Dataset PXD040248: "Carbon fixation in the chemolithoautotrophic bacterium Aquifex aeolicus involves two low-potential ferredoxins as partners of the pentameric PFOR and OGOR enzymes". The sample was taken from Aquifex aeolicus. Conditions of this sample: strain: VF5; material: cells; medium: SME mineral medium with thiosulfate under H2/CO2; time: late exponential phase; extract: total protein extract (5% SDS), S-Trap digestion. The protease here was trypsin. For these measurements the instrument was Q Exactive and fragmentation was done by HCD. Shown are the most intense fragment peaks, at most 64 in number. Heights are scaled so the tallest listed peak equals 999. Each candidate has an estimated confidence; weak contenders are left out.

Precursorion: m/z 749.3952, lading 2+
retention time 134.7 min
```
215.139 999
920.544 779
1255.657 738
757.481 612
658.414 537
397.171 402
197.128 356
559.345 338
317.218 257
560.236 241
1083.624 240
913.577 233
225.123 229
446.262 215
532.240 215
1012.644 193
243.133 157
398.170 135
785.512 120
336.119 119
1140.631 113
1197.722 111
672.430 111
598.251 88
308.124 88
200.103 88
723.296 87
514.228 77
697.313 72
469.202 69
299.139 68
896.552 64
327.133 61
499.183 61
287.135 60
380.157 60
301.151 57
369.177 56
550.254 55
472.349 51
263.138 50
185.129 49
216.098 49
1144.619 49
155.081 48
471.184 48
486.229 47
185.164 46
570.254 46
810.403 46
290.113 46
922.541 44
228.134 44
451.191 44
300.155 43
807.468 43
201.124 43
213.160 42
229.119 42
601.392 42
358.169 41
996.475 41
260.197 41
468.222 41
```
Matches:
  ELN[+0.9840]GYYVVLEGLK	secure
Precursor mass error: -0.3 ppm
Matched intensity: 65%
Bonds covered: 9 of 12
Protein match: Cation efflux system (CzcB-like) (czcB3, O66769)
Residues: 320-332
Observed mass: 1496.776 Da
Explained peaks: 215.139 is a2, 920.544 is y8, 1255.657 is y11, 757.481 is y7, 658.414 is y6, 397.171 is b4-H2O, 559.345 is y5, 317.218 is y3, 560.236 is b5-H2O, 225.123 is b2-H2O, 446.262 is y4, 243.133 is b2, 336.119 is internal N[+0.9840]GY, 1140.631 is y10, 723.296 is b6-H2O, 299.139 is internal YY-CO, 327.133 is internal YY, 499.183 is internal N[+0.9840]GYY, 263.138 is internal YV, 185.164 is internal VL-CO, 300.155 is internal LEG, 201.124 is internal LN[+0.9840]-CO, 213.160 is internal VL, 229.119 is internal LN[+0.9840], 260.197 is y2